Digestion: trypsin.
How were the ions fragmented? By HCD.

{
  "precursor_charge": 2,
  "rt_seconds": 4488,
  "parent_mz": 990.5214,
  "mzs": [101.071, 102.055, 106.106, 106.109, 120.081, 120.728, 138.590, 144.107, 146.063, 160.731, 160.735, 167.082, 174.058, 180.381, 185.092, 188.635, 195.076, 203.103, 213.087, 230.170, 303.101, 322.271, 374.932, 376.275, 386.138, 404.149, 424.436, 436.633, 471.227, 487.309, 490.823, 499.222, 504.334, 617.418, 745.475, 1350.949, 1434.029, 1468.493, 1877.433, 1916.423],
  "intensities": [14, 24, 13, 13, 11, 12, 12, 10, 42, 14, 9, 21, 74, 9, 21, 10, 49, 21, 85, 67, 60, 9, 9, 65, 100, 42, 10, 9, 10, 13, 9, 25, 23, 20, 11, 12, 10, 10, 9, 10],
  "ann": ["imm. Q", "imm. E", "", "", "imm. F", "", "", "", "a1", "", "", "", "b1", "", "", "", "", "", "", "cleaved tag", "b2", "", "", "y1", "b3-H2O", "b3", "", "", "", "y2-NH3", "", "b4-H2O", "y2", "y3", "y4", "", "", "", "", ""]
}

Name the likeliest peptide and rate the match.
(+42.01)-METILNTQFDQLQK(+229.16) (confidence 99%)

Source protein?
THO complex subunit 5 (thoc5, Q9W1F4), residues 1 to 14.

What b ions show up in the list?
b1, b2 and b3.

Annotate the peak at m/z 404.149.
m/z 404.149 is labelled b3, which refers to the first 3 residues (MET), charge 1+.